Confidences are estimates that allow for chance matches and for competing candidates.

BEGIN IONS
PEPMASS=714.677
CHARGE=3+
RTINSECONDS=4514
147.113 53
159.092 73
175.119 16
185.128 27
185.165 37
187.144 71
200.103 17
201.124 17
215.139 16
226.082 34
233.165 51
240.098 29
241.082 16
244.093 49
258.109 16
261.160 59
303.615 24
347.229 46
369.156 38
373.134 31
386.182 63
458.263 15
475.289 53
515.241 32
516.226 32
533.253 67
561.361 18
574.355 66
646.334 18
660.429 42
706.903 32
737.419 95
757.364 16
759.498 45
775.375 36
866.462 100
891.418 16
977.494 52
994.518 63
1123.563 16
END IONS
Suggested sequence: QAWFIENEEQEYVQTVK at M+1
How sure: highly likely
Competing matches: none close
Modifications: none
Elemental formula: C97H141N23O32
Share of listed intensity explained: 77%
Bonds covered: 13 of 16
From protein: Annexin A1 (ANXA1, P04083)
Observed mass: 2141.009 Da (M+1 peak)
Identified fragments: y7 866.46, y6 737.42, imm. W 159.09, b4 533.25, y5 574.36, y8 994.52, b3 386.18, int FI 261.16, y4 475.29, y1 147.11, y8-17 977.49, int FI-28 233.17, int EN 244.09, y3 347.23, b3-17 369.16, b6 775.38, int EN-18 226.08, b4-17 516.23, b4-18 515.24, int ENE 373.13, int EQ-18 240.10, b5 646.33, int TV 201.12, b2 200.10, int EQ 258.11, b6-18 757.36, y9 1123.56, y4-17 458.26

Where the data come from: Sample source (organism): Homo sapiens. Sample details: strain: primary adipose-derived stem cells; medium: StemPro E8 serum- and albumin-free medium; time: 24 h preconditioning; method: nanoUPLC C18 reversed phase, Q Exactive Plus, positive mode, label-free. Proteolysis was carried out with trypsin. These are HCD spectra.